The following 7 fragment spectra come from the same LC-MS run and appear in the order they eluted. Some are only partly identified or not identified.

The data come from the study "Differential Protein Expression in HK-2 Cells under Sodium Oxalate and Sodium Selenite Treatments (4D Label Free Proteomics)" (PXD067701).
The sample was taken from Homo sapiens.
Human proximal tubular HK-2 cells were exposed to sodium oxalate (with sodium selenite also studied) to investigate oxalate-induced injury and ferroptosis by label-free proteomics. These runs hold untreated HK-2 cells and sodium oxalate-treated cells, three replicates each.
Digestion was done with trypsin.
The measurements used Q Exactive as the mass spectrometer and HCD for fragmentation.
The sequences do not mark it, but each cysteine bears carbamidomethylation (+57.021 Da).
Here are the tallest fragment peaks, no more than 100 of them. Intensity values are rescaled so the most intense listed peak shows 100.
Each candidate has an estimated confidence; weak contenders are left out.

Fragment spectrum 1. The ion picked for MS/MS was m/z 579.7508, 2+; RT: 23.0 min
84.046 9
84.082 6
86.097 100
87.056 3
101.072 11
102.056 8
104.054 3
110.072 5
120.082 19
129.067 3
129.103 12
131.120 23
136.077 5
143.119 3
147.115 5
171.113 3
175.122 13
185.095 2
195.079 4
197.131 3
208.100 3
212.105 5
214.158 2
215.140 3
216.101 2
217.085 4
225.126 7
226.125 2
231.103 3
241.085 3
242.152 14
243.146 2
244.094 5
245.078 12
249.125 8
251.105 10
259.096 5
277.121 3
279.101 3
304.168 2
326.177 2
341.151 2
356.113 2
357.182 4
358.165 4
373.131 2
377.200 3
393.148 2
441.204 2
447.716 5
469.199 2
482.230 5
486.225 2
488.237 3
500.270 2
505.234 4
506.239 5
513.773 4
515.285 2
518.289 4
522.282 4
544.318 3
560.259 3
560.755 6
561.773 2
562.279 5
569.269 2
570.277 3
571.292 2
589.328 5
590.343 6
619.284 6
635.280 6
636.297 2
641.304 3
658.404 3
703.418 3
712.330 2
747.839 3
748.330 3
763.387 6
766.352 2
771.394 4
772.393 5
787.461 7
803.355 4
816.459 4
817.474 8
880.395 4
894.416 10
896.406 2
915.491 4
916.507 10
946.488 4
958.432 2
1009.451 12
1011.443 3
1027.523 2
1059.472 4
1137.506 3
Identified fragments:
175.122,y1 +R
482.230,y3 +CF
619.284,y4 +H
766.352,y5 +F
880.395,y6 +N
279.101,b2 +DY
393.148,b3 +N
251.105,a2
87.056,imm N
110.072,imm H
120.082,imm F
136.077,imm Y
Best hit: DYNFHCFR
ID confidence: 40%

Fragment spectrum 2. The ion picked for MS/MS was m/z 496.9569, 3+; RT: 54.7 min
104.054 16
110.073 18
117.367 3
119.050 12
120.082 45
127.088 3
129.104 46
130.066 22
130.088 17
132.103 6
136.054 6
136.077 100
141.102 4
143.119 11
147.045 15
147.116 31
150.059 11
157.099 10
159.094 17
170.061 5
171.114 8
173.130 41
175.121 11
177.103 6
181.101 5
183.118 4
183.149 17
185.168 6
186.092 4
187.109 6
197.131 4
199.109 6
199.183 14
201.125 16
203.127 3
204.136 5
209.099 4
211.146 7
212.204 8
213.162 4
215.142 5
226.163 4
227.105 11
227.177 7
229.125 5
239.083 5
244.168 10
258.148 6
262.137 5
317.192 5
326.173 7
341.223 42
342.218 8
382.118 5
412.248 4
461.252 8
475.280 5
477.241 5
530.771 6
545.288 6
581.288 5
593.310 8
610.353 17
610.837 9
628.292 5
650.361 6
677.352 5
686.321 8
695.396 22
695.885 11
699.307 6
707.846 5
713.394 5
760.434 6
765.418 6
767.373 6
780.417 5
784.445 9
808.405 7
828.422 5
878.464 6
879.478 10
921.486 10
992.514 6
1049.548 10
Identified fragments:
147.116,y1 +K
244.168,y2 +P
171.114,y3^2 +P
412.248,y4 +A
713.394,y7 +MGI
784.445,y8 +A
921.486,y9 +H
461.252,y9^2
695.396,y14^2
157.099,b2 +VG
341.223,b4 +LA
130.088,y1-NH3
129.104,a2
104.054,imm M
110.073,imm H
Best hit: VGLANLHAMGIAPPK
ID confidence: 99%
PTMs: none
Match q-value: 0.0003
From protein: U4/U6 small nuclear ribonucleoprotein Prp3 (PRPF3, O43395)

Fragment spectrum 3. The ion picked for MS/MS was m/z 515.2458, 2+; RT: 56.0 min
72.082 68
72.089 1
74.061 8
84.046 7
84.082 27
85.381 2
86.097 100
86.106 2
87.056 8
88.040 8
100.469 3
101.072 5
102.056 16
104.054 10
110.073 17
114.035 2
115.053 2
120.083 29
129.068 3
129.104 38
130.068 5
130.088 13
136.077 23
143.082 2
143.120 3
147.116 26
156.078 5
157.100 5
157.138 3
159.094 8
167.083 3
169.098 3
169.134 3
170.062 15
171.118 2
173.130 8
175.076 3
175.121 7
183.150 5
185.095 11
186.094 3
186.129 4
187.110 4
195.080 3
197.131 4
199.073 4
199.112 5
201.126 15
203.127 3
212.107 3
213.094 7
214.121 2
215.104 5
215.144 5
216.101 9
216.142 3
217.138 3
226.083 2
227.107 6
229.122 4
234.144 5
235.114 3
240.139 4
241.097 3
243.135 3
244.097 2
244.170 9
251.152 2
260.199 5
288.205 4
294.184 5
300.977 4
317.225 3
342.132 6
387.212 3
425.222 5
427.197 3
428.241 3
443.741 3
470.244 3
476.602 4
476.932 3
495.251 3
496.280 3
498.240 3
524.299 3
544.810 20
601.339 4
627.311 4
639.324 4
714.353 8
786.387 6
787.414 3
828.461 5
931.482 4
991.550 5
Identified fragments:
147.116,y1 +K
294.184,y2 +F
425.222,y3 +M
524.299,y4 +V
639.324,y5 +D
786.387,y6 +F
244.097,b2 +NE
129.104,y1-H2O
130.088,y1-NH3
226.083,b2-H2O
87.056,a1
216.101,a2
72.082,imm V
84.046,imm E-H2O
84.082,imm K-NH3
88.040,imm D
102.056,imm E
104.054,imm M
120.083,imm F
Best hit: NEFDVMFK
ID confidence: 90%
PTMs: none
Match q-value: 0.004
From protein: Cyclic GMP-AMP synthase (CGAS, Q8N884)

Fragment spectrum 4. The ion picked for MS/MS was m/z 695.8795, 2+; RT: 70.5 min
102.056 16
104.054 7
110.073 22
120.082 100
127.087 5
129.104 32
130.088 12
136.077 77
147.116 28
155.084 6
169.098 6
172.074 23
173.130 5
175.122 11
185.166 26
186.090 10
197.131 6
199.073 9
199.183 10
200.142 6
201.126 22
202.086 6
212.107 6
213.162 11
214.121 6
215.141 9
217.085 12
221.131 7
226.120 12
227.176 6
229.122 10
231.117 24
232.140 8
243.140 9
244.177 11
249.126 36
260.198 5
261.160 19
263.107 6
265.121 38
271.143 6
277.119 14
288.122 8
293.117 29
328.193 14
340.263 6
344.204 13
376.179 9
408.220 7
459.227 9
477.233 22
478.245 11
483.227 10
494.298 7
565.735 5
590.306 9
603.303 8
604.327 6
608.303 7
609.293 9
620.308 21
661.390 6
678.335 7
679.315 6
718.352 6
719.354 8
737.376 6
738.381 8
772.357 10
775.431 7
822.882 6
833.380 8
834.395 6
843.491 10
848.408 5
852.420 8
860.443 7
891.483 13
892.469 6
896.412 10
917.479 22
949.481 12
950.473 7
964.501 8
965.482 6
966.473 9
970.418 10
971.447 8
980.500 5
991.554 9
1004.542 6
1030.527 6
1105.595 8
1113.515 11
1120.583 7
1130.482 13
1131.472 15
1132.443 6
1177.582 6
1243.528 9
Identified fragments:
147.116,y1 +K
260.198,y2 +I
494.298,y4 +SF
991.554,y9
1120.583,y10 +E
172.074,b2 +GN
271.143,b3 +V
129.104,y1-H2O
130.088,y1-NH3
966.473,b10-H2O
1113.515,b11-H2O
102.056,imm E
120.082,imm F
Best hit: GNVENNGVLSFIK
ID confidence: 65%

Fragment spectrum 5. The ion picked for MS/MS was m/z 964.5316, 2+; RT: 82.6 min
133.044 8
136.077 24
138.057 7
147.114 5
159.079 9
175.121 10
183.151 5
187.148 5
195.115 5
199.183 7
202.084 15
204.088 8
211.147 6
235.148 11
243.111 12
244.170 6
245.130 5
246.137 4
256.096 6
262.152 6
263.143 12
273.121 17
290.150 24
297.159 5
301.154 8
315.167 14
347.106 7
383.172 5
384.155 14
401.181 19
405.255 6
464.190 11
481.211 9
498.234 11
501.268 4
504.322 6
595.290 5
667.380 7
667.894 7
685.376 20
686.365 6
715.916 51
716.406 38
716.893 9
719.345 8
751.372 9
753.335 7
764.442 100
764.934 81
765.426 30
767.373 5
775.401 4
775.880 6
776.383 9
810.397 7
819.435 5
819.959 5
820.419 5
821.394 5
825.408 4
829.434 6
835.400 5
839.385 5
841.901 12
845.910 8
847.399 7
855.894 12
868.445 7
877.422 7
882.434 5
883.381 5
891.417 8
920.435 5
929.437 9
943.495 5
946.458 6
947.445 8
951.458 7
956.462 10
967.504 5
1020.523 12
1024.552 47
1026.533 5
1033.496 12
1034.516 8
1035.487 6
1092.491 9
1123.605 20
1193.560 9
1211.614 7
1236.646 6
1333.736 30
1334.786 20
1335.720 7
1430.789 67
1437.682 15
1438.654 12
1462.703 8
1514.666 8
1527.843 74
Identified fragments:
175.121,y1 +R
262.152,y2 +S
967.504,y8
1024.552,y9 +G
1123.605,y10 +V
1333.736,y12 +PL
667.380,y12^2
1430.789,y13 +P
715.916,y13^2
1527.843,y14 +P
764.442,y14^2
159.079,b2 +TG
273.121,b3 +N
401.181,b4 +Q
498.234,b5 +P
595.290,b6 +P
819.959,y15-NH3^2
256.096,b3-NH3
383.172,b4-H2O
384.155,b4-NH3
481.211,b5-NH3
943.495,b10-H2O
245.130,a3
183.151,PL-CO internal
195.115,PP internal
211.147,PL internal
243.111,NQ internal
405.255,PPPL internal
504.322,PPPLV internal
136.077,imm Y
Best hit: TGNQPPPLVGTYNTLLSR
ID confidence: 99%
PTMs: none
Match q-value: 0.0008
From protein: Discoidin, CUB and LCCL domain-containing protein 2 (DCBLD2, Q96PD2)

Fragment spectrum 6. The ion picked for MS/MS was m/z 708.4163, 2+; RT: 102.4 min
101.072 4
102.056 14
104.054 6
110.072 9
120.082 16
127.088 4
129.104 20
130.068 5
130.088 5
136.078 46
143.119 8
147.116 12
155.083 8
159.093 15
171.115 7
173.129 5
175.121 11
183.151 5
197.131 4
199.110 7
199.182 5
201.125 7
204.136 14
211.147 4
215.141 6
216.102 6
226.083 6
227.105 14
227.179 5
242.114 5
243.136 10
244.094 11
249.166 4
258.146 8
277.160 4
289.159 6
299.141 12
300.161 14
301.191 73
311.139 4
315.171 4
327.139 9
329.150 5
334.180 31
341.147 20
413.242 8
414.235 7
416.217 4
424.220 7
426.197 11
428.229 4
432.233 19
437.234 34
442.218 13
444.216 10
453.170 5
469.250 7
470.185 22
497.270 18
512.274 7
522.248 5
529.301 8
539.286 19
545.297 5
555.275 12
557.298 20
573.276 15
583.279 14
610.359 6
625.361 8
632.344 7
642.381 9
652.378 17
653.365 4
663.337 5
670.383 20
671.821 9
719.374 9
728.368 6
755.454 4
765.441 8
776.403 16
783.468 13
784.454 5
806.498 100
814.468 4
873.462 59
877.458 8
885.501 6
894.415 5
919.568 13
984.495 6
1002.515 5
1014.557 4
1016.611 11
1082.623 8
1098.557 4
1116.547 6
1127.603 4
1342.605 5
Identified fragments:
175.121,y1 +R
610.359,y6
806.498,y8 +PV
919.568,y9 +I
1082.623,y10 +Y
171.115,b2 +GI
334.180,b3 +Y
143.119,a2
136.078,imm Y
Best hit: GIYYIPVLGPAPR
ID confidence: 95%
PTMs: none
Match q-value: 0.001
From protein: Nucleolar protein 10 (NOL10, Q9BSC4)

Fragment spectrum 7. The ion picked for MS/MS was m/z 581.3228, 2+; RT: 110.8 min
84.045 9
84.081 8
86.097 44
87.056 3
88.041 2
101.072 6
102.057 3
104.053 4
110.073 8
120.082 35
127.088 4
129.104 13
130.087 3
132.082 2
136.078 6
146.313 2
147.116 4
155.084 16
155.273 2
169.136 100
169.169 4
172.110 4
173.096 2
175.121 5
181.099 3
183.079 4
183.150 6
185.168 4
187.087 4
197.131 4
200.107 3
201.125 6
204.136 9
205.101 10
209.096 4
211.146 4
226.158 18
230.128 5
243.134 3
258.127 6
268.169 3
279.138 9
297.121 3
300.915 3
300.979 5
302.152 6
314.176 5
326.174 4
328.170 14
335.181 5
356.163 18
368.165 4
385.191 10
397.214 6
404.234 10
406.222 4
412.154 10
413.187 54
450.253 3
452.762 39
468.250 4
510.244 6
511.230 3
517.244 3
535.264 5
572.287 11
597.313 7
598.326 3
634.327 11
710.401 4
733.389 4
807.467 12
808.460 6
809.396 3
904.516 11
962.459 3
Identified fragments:
175.121,y1 +R
450.253,y4 +FGA
710.401,y6 +IF
807.467,y7 +P
404.234,y7^2
904.516,y8 +P
452.762,y8^2
258.127,b2 +AW
230.128,a2
86.097,imm L/I
120.082,imm F
Best hit: AWPPIFFGAR
ID confidence: 99%
PTMs: none
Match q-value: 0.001
From protein: Translocator protein (TSPO, P30536)